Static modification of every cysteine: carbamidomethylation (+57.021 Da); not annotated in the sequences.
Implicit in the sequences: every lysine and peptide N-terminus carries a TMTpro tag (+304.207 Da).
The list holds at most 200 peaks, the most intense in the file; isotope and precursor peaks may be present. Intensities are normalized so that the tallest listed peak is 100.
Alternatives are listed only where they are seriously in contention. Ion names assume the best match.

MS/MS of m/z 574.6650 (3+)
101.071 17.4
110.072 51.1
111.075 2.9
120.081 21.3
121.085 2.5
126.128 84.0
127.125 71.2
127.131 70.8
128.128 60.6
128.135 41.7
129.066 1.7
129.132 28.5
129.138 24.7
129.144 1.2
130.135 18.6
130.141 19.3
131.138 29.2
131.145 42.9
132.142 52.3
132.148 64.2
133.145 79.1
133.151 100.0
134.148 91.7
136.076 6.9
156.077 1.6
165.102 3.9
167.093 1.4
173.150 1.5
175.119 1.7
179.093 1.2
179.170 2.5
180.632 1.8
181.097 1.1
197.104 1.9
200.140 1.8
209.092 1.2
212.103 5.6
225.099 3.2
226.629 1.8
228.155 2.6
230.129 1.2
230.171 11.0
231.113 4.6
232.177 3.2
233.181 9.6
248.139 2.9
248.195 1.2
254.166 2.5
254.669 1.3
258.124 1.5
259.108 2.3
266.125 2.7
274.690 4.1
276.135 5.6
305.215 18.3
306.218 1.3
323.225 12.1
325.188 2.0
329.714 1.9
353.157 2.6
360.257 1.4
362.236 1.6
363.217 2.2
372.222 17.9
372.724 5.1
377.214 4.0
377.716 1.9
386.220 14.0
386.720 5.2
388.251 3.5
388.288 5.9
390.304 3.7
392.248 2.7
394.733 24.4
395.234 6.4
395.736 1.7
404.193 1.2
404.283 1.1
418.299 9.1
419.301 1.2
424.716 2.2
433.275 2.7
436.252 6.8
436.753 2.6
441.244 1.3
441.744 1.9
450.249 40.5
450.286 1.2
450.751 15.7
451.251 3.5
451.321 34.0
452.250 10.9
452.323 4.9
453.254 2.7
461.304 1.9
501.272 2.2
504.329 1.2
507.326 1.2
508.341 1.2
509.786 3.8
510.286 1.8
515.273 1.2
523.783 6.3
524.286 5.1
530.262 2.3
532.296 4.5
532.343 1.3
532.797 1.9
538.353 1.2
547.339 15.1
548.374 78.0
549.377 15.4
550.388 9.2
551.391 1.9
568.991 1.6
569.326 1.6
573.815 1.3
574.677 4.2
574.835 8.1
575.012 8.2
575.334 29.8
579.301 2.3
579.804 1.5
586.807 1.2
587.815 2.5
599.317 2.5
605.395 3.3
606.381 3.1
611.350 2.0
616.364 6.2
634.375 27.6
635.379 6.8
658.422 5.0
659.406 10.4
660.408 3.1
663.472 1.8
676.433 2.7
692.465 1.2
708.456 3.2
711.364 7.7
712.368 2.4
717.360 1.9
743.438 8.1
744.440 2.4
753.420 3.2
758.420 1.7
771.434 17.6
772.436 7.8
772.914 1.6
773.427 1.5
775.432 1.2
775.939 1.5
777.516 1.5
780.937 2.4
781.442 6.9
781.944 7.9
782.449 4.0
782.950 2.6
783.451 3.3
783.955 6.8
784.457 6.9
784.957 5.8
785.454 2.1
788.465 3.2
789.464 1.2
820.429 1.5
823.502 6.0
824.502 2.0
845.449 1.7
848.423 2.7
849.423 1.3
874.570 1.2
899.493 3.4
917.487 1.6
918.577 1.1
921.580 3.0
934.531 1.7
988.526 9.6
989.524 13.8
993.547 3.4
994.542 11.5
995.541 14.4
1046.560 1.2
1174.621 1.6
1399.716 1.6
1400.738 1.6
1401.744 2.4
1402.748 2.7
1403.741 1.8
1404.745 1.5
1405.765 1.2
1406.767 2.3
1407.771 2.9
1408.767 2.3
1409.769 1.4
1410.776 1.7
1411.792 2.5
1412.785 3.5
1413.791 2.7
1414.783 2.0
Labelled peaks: y1 at 451.321; y2 at 548.374; y2^2 at 274.690; y3 at 676.433; y4 at 823.502; b1 at 418.299; b2 at 547.339; b3 at 634.375; b4 at 771.434; b4^2 at 386.220; b5 at 899.493; b5^2 at 450.249; b6 at 1046.560; b6^2 at 523.783; b7 at 1174.621; b7^2 at 587.815; y3-H2O at 658.422; y3-NH3 at 659.406; y5-NH3 at 934.531; b3-H2O at 616.364; b4-H2O at 753.420; b4-H2O^2 at 377.214; b5-H2O^2 at 441.244; b6-NH3^2 at 515.273; b7-NH3^2 at 579.301; a1 at 390.304; a3 at 606.381; a4 at 743.438; precursor-NH3^3 at 568.991; int SH-CO at 197.104; int SH at 225.099; int QF-CO at 248.139; int HQ at 266.125; int QF at 276.135; int SHQ at 353.157; int QFQ at 404.193; immonium Q at 101.071; immonium H at 110.072; immonium F at 120.081; intact tag at 305.215; reporter ion at 126.128; reporter ion at 127.125; reporter ion at 127.131; reporter ion at 128.128; reporter ion at 128.135; reporter ion at 129.132; reporter ion at 129.138; reporter ion at 129.144; reporter ion at 130.135; reporter ion at 130.141; reporter ion at 131.138; reporter ion at 131.145; reporter ion at 132.142; reporter ion at 132.148; reporter ion at 133.145; reporter ion at 133.151; reporter ion at 134.148; immonium H isotope at 111.075; immonium F isotope at 121.085; intact tag isotope at 306.218; b4-H2O^2 isotope at 377.716; b4^2 isotope at 386.720; b1 isotope at 419.301; b5^2 isotope at 450.751; b5^2 2nd isotope at 451.251; y1 isotope at 452.323; b6^2 isotope at 524.286; y2 isotope at 549.377; precursor-NH3^3 isotope at 569.326; b7-NH3^2 isotope at 579.804; b3 isotope at 635.379; y3-NH3 isotope at 660.408; a4 isotope at 744.440; b4 isotope at 772.436; y4 isotope at 824.502
Best hit: IESHQFQPK
Estimated confidence: confident, 99%
Elemental formula: C66[13C]14H126N16[15N]4O21
Theoretical neutral mass: 1720.9757 Da
Share of listed intensity explained: 75%
Cleavages seen: 8 of 8
Organism: Homo sapiens
Precursor neutral mass: 1720.973 Da
Cleavage: one end was not made by the enzyme
Order not fixed by the main ion series: none

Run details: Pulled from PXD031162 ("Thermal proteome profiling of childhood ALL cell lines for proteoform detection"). Source organism: Homo sapiens. Recorded for this sample: material: cells; health: childhood B cell precursor acute lymphoblastic leukemia; extract: soluble protein after heat treatment; fraction: 55. enzyme=trypsin. Instrument: Q Exactive HF; fragmentation: HCD.